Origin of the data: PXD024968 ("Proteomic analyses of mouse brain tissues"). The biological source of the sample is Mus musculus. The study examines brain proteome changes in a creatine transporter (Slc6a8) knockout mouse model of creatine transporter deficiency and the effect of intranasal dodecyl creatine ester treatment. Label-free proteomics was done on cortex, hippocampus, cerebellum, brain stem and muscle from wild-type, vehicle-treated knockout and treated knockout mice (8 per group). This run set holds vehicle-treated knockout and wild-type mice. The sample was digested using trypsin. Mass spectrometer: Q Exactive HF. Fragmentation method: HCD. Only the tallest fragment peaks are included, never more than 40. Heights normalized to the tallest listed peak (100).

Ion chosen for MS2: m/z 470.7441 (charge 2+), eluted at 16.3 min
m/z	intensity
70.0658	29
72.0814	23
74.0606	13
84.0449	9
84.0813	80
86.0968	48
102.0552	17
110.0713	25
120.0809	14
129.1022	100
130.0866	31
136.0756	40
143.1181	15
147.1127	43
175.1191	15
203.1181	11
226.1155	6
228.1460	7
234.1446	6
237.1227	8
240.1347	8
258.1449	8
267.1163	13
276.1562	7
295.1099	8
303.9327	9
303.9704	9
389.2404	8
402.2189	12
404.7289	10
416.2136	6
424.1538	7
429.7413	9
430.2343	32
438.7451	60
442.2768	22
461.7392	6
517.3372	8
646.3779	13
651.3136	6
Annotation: 147.1127 y1+ +K; 276.1562 y2+ +E; 389.2404 y3+ +L; 517.3372 y4+ +K; 646.3779 y5+ +E; 295.1099 b2+ +M(ox)F; 424.1538 b3+ +E; 129.1022 y1-H2O+; 130.0866 y1-NH3+; 258.1449 y2-H2O+; 267.1163 a2+; 438.7451 p-CH4SO++; 461.7392 p-H2O++; 84.0449 imm. E-H2O; 84.0813 imm. K-NH3; 86.0968 imm. L/I; 102.0552 imm. E; 120.0809 imm. F
Ranked matches:
#1 M(ox)FEKLEK - 0.99
Error: +0.1 ppm
Explained intensity: 60%
Backbone bonds with an ion: 5 of 6
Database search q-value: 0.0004
Protein match: Trifunctional enzyme subunit alpha, mitochondrial (Hadha, Q8BMS1)